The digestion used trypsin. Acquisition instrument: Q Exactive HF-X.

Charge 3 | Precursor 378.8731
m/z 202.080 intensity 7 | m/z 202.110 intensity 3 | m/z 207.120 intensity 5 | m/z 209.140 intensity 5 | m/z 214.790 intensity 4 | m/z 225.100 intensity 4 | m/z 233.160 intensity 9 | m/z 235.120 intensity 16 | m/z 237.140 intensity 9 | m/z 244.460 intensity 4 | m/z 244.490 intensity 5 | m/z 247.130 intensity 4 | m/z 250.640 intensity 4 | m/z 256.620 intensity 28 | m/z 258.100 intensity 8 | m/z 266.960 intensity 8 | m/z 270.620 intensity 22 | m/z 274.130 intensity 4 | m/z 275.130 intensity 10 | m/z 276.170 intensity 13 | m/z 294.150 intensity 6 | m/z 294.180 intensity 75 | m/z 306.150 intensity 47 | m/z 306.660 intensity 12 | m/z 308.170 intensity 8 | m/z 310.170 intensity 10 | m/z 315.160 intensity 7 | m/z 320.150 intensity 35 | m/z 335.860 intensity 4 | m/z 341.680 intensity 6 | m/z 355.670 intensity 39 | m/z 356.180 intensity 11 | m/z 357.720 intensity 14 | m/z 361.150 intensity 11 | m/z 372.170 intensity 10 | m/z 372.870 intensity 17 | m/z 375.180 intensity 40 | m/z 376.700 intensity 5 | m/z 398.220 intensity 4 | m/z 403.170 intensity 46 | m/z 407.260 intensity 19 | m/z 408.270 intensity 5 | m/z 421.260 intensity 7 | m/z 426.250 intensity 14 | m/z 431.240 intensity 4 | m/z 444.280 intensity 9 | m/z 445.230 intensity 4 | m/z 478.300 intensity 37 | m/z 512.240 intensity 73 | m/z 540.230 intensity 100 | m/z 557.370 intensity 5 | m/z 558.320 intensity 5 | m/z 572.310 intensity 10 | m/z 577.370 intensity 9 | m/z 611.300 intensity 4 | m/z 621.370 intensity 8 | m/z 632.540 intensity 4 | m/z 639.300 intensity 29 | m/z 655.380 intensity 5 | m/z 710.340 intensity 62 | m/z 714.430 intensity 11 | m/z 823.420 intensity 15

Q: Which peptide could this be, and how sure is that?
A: EGPHHVALFK [near certain, 99%]

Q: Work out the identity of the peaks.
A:
- 540.230: b5-H2O
- 294.180: y2
- 710.340: b7-H2O
- 403.170: b4-H2O
- 355.670: b7-H2O++
- 478.300: y4
- 320.150: b6-H2O++
- 639.300: b6-H2O
- 270.620: b5-H2O++
- 407.260: y3
- 372.870: p-H2O+++
- 235.120: internal PH
- 823.420: b8-H2O
- 426.250: y7++
- 357.720: y6++
- 276.170: y2-H2O
- 714.430: y6
- 577.370: y5
- 308.170: internal HVA
- 445.230: internal HHVA
- 335.860: y9+++